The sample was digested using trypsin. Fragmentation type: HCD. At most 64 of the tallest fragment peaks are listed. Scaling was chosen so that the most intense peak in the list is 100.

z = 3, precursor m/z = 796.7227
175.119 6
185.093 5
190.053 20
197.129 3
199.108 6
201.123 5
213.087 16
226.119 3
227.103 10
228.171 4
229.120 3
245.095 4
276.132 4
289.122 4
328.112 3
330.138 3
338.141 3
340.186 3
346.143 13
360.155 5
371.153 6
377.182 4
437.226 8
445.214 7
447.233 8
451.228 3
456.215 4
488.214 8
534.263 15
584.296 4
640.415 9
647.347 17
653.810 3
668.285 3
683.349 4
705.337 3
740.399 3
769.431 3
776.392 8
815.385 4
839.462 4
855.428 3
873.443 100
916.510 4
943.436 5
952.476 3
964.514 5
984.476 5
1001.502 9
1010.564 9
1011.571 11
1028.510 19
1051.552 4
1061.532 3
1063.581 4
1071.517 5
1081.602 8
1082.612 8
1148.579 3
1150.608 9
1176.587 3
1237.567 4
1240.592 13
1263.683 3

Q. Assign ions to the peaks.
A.
y9	873.443
b1	190.053
b10	1028.510
y7	647.347
int(DP)	213.087
y6	534.263
b3	346.143
b12	1240.592
int(PE)	227.103
y10	1001.502
y8	776.392
y9++	437.226
y5	447.233
int(PDFQ)	488.214
b4	445.214
int(PE-CO)	199.108
y1	175.119
b10-CH4SO	964.514
y10-NH3	984.476
int(PDF)	360.155
int(LS)	201.123
int(DP-CO)	185.093
b2	289.122
int(VK)	228.171
int(DPD)	328.112
y11	1148.579
y9-H2O	855.428
int(PEL)	340.186
b7	769.431
int(QP)	226.119
b12-CH4SO	1176.587
int(PV)	197.129

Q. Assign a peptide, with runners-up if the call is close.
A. (+42.01)-M(+15.99)VGVKPVGSDPDFQPELSGAGSR
How sure: 99%
Alternative assignments: nothing close

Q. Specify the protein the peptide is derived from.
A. Thioredoxin-like protein 1 (TXNL1, O43396), residues 1 to 23.

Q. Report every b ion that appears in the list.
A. b1, b2, b3, b4, b7, b10 and b12.

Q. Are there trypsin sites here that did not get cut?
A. It has none.